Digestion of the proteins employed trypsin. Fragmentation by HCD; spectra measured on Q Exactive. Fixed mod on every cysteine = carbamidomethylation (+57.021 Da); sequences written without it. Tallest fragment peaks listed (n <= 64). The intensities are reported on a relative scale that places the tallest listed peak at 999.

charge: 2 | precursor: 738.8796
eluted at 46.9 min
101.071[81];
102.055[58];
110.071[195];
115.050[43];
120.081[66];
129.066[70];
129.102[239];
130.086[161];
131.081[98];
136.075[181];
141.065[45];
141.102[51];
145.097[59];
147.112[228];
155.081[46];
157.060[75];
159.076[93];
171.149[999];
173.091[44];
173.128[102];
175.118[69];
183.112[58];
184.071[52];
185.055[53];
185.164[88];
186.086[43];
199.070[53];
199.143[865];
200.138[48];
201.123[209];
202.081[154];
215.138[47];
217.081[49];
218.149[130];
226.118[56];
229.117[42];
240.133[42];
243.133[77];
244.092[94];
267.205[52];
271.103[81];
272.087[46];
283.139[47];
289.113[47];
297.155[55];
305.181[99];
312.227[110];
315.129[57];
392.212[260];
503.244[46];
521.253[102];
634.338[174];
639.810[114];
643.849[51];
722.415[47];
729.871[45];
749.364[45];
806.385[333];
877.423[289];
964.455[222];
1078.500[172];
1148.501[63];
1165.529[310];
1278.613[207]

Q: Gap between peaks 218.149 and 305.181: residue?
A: The difference is 87.032, which corresponds to serine (S), residue mass 87.032.

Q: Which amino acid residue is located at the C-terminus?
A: Lysine, symbol K.

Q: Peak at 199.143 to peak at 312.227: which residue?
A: Gap of 113.084 observed, consistent with residue mass 113.084 for leucine or isoleucine (L/I).

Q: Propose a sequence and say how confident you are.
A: VVLSNSAGDLESSAK [99%]

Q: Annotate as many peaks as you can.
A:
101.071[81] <internal AG-CO>;
102.055[58] <imm. E>;
110.071[195] <unknown>;
115.050[43] <unknown>;
120.081[66] <unknown>;
129.066[70] <internal AG>;
129.102[239] <y1-H2O>;
130.086[161] <y1-NH3>;
131.081[98] <internal SA-CO>;
136.075[181] <unknown>;
141.065[45] <internal SA-H2O>;
141.102[51] <unknown>;
145.097[59] <unknown>;
147.112[228] <y1>;
155.081[46] <unknown>;
157.060[75] <unknown>;
159.076[93] <internal SA>;
171.149[999] <a2>;
173.091[44] <unknown>;
173.128[102] <unknown>;
175.118[69] <unknown>;
183.112[58] <unknown>;
184.071[52] <internal SN-H2O>;
185.055[53] <unknown>;
185.164[88] <unknown>;
186.086[43] <unknown>;
199.070[53] <internal ES-H2O>;
199.143[865] <b2>;
200.138[48] <y2-H2O>;
201.123[209] <y2-NH3>;
202.081[154] <internal SN>;
215.138[47] <internal LE-CO>;
217.081[49] <internal ES>;
218.149[130] <y2>;
226.118[56] <unknown>;
229.117[42] <internal DL>;
240.133[42] <unknown>;
243.133[77] <internal LE>;
244.092[94] <internal AGD>;
267.205[52] <unknown>;
271.103[81] <internal SNS-H2O>;
272.087[46] <unknown>;
283.139[47] <unknown>;
289.113[47] <internal SNS>;
297.155[55] <unknown>;
305.181[99] <y3>;
312.227[110] <b3>;
315.129[57] <unknown>;
392.212[260] <y4>;
503.244[46] <y5-H2O>;
521.253[102] <y5>;
634.338[174] <y6>;
639.810[114] <y13^2>;
643.849[51] <unknown>;
722.415[47] <unknown>;
729.871[45] <parent-H2O^2>;
749.364[45] <y7>;
806.385[333] <y8>;
877.423[289] <y9>;
964.455[222] <y10>;
1078.500[172] <y11>;
1148.501[63] <y12-NH3>;
1165.529[310] <y12>;
1278.613[207] <y13>

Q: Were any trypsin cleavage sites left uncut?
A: None were missed.

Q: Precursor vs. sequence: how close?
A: From the calculated m/z, 738.8807, an error of -1.4 ppm follows.

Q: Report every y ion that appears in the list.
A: y1, y2, y3, y4, y5, y6, y7, y8, y9, y10, y11, y12 and y13.

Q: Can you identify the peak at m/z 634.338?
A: For m/z 634.338, the assignment is y6: the last 6 residues (LESSAK), charge 1+.